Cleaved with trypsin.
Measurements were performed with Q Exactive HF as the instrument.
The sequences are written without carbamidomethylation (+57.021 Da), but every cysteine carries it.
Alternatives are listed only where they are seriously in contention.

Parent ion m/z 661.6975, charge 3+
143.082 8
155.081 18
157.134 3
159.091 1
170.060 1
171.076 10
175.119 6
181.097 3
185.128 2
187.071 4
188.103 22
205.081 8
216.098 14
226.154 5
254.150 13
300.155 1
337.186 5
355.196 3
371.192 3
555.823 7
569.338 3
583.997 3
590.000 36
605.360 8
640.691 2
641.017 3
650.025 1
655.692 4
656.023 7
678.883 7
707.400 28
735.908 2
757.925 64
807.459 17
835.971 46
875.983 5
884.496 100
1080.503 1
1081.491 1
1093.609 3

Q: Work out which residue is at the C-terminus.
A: Arginine, R.

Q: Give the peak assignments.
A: 175.12 is y1, 569.34 is y5, 555.82 is y10^2+, 605.36 is y11^2+, 707.40 is y13^2+, 757.93 is y14^2+, 807.46 is y15^2+, 835.97 is y16^2+, 884.50 is y17^2+, 590.00 is y17^3+, 216.10 is b2, 1093.61 is y10-NH3, 875.98 is y17-NH3^2+, 188.10 is a2, 655.69 is parent-H2O^3+, 656.02 is parent-NH3^3+, 155.08 is internal PG, 254.15 is internal PGV, 355.20 is internal TPGV

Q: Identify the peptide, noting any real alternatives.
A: NTPGVTGFVGLTNRPSPLR
Confidence: 99%